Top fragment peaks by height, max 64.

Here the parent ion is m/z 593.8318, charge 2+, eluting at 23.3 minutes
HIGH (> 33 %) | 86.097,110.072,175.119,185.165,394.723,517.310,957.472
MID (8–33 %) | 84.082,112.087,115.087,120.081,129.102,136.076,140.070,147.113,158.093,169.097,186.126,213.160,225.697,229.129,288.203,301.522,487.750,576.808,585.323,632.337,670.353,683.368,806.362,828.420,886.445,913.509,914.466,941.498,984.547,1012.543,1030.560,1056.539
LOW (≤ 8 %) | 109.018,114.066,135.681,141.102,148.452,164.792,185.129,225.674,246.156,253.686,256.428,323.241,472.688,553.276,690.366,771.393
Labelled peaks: 86.097 [Imm-L/I], 112.087 [Imm-R-NH3], 158.093 [y1-NH3+], 175.119 [y1+], 185.129 [internal AL], 185.165 [a2+], 213.160 [b2+], 229.129 [y2-NH3+], 246.156 [y2+], 394.723 [y7++], 487.750 [y9++], 517.310 [y5+], 585.323 [precursor-NH3++], 632.337 [y6+], 670.353 [b6+], 828.420 [b8+], 886.445 [y8-NH3+], 913.509 [a9+], 941.498 [b9+], 957.472 [y9-NH3+], 984.547 [a10+], 1012.543 [b10+], 1056.539 [y10-NH3+]
Top hit: LVADRDSALAR (0.99)
Mods: none
Molecular formula: C49H87N17O17
Theoretical neutral mass: 1185.6466 Da
Error: +2.1 ppm
Intensity explained: 65%
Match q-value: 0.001
From protein: Cellulose-binding protein (OGH68_25175, A0ABY6IFF8)
Species: Streptomyces peucetius
Precursor neutral mass: 1185.649 Da

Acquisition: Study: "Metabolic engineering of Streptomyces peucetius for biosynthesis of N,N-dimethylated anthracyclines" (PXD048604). Taxonomy: Streptomyces peucetius subsp. caesius. Cleavage enzyme: trypsin. Note that the data were acquired on Q Exactive HF with HCD fragmentation.